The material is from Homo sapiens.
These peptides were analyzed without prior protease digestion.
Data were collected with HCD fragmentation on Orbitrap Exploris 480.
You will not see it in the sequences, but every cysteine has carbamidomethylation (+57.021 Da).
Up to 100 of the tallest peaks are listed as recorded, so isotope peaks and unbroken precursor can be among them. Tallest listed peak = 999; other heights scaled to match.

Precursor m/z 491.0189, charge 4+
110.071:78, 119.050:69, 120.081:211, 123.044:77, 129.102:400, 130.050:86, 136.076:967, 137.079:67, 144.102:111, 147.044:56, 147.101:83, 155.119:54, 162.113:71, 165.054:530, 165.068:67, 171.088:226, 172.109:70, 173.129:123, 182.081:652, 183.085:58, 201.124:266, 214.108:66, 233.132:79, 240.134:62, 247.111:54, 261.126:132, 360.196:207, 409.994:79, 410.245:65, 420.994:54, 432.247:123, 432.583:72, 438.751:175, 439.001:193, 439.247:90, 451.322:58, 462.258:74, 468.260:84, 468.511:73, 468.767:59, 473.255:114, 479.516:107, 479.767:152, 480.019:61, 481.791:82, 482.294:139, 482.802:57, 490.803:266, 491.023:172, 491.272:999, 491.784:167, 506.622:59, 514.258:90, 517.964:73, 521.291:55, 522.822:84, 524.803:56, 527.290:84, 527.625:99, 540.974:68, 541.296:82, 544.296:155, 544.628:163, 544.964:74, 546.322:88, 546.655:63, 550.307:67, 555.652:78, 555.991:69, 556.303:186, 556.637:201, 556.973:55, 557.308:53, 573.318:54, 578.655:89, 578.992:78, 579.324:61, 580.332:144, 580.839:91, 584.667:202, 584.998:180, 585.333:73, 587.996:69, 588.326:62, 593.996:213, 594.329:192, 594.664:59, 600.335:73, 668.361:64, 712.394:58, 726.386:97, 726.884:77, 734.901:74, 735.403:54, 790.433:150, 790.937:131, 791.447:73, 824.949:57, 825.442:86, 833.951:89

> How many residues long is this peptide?
It has 15 residues.

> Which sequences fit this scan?
DIREIFRTKYEKSLY
Assignment confidence: 99%
Runners-up: none close

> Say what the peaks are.
182.081 -> y1 | 462.258 -> y14(4+) | 514.258 -> b4 | 580.332 -> b9(2+) | 726.386 -> b11(2+) | 790.433 -> b12(2+) | 527.290 -> b12(3+) | 833.951 -> b13(2+) | 556.303 -> b13(3+) | 593.996 -> b14(3+) | 824.949 -> b13-H2O(2+) | 825.442 -> b13-NH3(2+) | 201.124 -> a2 | 120.081 -> immonium F | 136.076 -> immonium Y | 137.079 -> immonium Y+i | 183.085 -> y1+i | 527.625 -> b12(3+)+i | 556.637 -> b13(3+)+i | 556.973 -> b13(3+)+2i | 557.308 -> b13(3+)+3i | 580.839 -> b9(2+)+i | 594.329 -> b14(3+)+i | 594.664 -> b14(3+)+2i | 726.884 -> b11(2+)+i | 790.937 -> b12(2+)+i